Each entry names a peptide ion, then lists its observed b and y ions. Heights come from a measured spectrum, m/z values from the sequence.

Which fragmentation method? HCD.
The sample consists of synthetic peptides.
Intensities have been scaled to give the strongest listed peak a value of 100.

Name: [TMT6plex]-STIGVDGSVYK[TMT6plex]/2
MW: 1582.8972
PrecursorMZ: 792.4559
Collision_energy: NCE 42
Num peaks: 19
317.202 70 b1
376.276 77 y1
418.250 100 b2
531.334 41 b3
539.339 58 y2
588.355 83 b4
638.407 14 y3
687.424 24 b5
725.440 10 y4
782.461 60 y5
802.451 41 b6
859.472 8 b7
897.488 32 y6
946.504 11 b8
996.556 3 y7
1045.573 2 b9
1053.578 11 y8
1166.662 3 y9
1267.710 3 y10

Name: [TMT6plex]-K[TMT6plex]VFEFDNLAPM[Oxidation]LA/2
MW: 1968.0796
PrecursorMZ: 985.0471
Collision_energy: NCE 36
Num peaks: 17
203.139 5 y2
350.174 17 y3
447.227 61 y4
587.428 29 b1
612.855 52 b6 2+
669.877 100 b7 2+
686.497 18 b2
726.419 35 b8 2+
761.937 16 b9 2+
833.565 7 b3
883.981 7 b11 2+
962.608 19 b4
1109.676 5 b5
1224.703 23 b6
1338.746 29 b7
1451.830 16 b8
1522.867 11 b9

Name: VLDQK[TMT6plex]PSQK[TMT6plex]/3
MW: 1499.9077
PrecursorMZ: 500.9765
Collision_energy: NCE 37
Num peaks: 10
213.160 24 b2
344.713 20 y4 2+
376.276 21 y1
504.334 21 y2
523.342 30 y5 2+
587.371 22 y6 2+
591.366 30 y3
644.885 43 y7 2+
688.419 100 y4
701.427 13 y8 2+

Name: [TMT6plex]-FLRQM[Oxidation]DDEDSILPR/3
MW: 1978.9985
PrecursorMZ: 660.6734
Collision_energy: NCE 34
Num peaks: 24
175.119 27 y1
272.172 41 y2
323.716 20 b3 2+
377.239 11 b1
385.256 19 y3
387.745 6 b4 2+
461.263 3 b5 2+
490.323 13 b2
498.340 10 y4
518.776 24 b6 2+
576.289 30 b7 2+
585.372 100 y5
640.811 6 b8 2+
646.424 6 b3
698.324 47 b9 2+
700.399 24 y6
741.840 33 b10 2+
798.382 21 b11 2+
802.391 2 y13 2+
829.441 33 y7
854.924 11 b12 2+
903.451 3 b13 2+
944.468 23 y8
1059.495 7 y9

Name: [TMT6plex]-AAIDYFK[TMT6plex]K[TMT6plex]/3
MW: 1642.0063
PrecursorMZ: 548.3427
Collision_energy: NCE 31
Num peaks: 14
301.207 9 b1
367.270 3 y2 2+
372.244 7 b2
376.276 8 y1
440.805 4 y3 2+
485.328 5 b3
522.336 100 y4 2+
579.850 7 y5 2+
600.355 46 b4
634.376 5 b7 2+
636.392 6 y6 2+
671.910 13 y7 2+
763.419 2 b5
910.487 1 b6

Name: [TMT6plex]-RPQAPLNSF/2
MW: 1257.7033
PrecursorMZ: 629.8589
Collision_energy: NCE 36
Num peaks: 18
166.086 41 y1
253.118 39 y2
341.714 23 b4 2+
367.161 7 y3
386.271 31 b1
390.240 59 b5 2+
446.782 44 b6 2+
483.324 7 b2
503.803 100 b7 2+
547.319 26 b8 2+
577.298 19 y5
611.383 19 b3
682.420 36 b4
779.473 6 b5
873.446 5 y8
892.557 32 b6
1006.600 31 b7
1093.632 4 b8

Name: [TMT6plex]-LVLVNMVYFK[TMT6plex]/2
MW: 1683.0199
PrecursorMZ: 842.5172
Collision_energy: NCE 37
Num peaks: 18
343.254 91 b1
376.276 48 y1
442.323 100 b2
523.344 47 y2
555.407 87 b3
654.475 46 b4
686.407 64 y3
768.518 49 b5
785.476 27 y4
899.559 40 b6
916.516 18 y5
998.627 30 b7
1030.559 40 y6
1129.628 26 y7
1161.690 13 b8
1242.712 24 y8
1308.759 4 b9
1341.780 16 y9